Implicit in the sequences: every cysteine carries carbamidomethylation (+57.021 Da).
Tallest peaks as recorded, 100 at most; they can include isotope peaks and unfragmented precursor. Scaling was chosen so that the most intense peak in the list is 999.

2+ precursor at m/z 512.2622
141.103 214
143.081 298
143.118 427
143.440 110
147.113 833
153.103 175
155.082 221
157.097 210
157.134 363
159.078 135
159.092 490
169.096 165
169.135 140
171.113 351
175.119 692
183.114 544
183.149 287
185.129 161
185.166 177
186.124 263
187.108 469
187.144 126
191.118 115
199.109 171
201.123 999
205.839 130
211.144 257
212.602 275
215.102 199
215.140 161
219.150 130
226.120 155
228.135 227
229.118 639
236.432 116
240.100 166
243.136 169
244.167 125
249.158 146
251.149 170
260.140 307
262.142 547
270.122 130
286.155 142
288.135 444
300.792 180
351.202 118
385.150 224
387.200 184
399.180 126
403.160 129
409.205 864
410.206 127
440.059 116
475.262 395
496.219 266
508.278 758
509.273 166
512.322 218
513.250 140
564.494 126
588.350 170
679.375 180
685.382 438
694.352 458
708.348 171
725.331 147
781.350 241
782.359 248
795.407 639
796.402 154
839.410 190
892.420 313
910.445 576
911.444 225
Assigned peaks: 147.113 y1; 262.142 y2; 409.205 y3; 508.278 y4; 694.352 y5; 795.407 y6; 910.445 y7; 229.118 b2; 892.420 y7-H2O; 201.123 a2; 385.150 internal-DTW-H2O; 403.160 internal-DTW; 159.092 immonium W; 410.206 y3 13C; 911.444 y7 13C
Suggested sequence: LDTWVFDK (confidence 0.99)
Modified residues: none; Mass error: +2.5 ppm; Share of listed intensity explained: 37%; Bond coverage: 7 of 7; Precursor neutral mass: 1022.510 Da

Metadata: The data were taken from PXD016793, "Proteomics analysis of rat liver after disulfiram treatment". The sample originates from Rattus norvegicus. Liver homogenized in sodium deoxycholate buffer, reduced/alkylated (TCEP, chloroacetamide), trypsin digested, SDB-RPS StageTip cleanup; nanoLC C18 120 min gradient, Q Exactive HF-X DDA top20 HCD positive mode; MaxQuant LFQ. Cleaved with trypsin. Fragmentation was done with HCD.